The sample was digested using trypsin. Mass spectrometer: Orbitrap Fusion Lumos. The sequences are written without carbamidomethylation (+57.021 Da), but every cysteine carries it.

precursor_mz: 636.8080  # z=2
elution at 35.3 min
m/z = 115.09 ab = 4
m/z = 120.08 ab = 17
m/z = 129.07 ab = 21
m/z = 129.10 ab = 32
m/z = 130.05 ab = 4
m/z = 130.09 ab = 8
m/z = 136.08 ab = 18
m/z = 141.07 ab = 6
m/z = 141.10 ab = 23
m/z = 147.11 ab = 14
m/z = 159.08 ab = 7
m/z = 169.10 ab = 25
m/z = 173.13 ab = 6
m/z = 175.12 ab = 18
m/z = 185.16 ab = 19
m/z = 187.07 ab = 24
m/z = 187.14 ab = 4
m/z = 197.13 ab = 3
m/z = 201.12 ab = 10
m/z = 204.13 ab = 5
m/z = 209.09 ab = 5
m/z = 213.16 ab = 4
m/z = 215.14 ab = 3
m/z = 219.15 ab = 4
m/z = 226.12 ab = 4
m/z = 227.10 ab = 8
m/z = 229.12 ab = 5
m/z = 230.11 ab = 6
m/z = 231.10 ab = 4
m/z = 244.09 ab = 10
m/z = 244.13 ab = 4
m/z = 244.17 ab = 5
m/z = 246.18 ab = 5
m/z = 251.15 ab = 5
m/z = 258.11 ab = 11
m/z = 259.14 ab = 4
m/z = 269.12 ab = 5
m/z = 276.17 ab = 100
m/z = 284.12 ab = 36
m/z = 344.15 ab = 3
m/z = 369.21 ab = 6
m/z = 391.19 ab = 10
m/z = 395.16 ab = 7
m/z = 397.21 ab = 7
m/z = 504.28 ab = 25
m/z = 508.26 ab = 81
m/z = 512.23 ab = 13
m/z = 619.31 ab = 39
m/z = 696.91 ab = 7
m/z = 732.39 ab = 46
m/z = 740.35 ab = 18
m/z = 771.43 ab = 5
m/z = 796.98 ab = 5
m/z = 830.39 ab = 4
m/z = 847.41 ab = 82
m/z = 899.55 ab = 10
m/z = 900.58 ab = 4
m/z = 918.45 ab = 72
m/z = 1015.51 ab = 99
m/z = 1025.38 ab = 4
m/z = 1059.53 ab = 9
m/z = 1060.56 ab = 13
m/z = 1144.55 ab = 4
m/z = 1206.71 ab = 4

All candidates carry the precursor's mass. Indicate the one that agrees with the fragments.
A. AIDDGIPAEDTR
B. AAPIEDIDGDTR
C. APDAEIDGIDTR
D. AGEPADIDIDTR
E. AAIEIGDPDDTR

D (AGEPADIDIDTR). Matching the b and y ions to the spectrum gives 3 for A, 3 for B, 7 for C, 13 for D and 3 for E.

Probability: 99%
Labelled peaks:
175.12 → y1
276.17 → y2
391.19 → y3
504.28 → y4
619.31 → y5
732.39 → y6
847.41 → y7
918.45 → y8
1015.51 → y9
508.26 → y9 2+
1144.55 → y10
129.07 → b2
258.11 → b3
259.14 → y2-NH3
830.39 → y7-NH3
230.11 → a3
141.10 → int(PA-CO)
159.08 → int(GE-CO)
169.10 → int(PA)
187.07 → int(GE)
201.12 → int(DI-CO)
209.09 → int(EP-H2O)
227.10 → int(EP)
229.12 → int(DI)
284.12 → int(GEP)
344.15 → int(DID)
397.21 → int(PADI)
512.23 → int(PADID)